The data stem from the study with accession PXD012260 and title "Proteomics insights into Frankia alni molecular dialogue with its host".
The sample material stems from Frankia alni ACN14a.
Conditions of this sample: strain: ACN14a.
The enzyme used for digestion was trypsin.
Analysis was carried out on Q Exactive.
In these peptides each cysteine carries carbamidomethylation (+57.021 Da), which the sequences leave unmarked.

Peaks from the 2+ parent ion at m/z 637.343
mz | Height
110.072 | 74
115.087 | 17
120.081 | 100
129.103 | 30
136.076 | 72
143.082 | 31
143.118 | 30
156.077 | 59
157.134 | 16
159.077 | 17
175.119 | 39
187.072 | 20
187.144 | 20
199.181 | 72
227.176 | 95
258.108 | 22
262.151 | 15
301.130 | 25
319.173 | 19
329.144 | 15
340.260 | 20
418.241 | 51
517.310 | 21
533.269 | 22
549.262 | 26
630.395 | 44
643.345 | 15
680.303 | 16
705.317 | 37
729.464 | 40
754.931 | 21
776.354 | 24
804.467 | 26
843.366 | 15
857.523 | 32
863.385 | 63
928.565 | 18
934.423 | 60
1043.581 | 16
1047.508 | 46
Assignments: 175.119 y1 +R; 418.241 y4 +GSV; 533.269 y5 +D; 705.317 y7 +GD; 776.354 y8 +A; 863.385 y9 +S; 934.423 y10 +A; 1047.508 y11 +L; 227.176 b2 +IL; 340.260 b3 +L; 199.181 a2
Possible peptides:
1. ILLASAGDDGSVR (99%)
Formula: C53H92N16O20; Monoisotopic mass: 1272.6674 Da; Cleavages seen: 8 of 12; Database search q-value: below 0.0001; Taxon: Frankia alni; Order not fixed by the main ion series: G7-D8, G10-V12